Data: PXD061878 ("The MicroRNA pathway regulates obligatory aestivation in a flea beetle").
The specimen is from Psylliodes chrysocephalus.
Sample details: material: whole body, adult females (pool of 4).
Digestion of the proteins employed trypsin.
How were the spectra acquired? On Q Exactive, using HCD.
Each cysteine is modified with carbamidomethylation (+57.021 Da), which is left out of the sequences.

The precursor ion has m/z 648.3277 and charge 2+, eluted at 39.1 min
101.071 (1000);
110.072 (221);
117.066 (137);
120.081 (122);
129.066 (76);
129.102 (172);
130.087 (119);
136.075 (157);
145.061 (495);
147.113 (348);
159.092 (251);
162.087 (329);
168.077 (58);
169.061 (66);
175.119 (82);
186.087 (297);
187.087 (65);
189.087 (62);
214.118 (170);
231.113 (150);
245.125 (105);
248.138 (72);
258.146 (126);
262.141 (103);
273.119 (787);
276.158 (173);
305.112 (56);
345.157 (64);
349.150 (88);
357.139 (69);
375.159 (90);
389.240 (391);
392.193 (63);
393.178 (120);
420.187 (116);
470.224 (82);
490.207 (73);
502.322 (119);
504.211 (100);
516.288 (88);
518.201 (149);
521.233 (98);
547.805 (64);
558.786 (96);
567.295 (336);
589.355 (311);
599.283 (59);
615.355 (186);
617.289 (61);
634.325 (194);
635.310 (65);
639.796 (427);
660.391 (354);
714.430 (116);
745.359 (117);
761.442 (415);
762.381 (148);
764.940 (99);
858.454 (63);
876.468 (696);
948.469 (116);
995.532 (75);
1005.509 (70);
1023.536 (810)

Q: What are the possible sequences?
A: {"SGQFDTASILEK": "99%"}

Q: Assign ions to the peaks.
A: imm Q (101.07), a2 (117.07), imm F (120.08), y1-H2O (129.10), y1-NH3 (130.09), b2 (145.06), y1 (147.11), internal-GQ (186.09), a3 (245.13), y2-H2O (258.15), b3 (273.12), y2 (276.16), y3 (389.24), a4 (392.19), b4 (420.19), y4 (502.32), y10-H2O++ (567.30), y5 (589.36), y6 (660.39), y7 (761.44), y8-H2O (858.45), y8 (876.47), y9 (1023.54)
Apparently also in the isolation window: VNMAHLAIVGSHVVNGVAR (3+, m/z 648.69): y1 (175.12), b2 (214.12), b3 (345.16), y5 (516.29), y6 (615.36), y7 (714.43), y10 (995.53)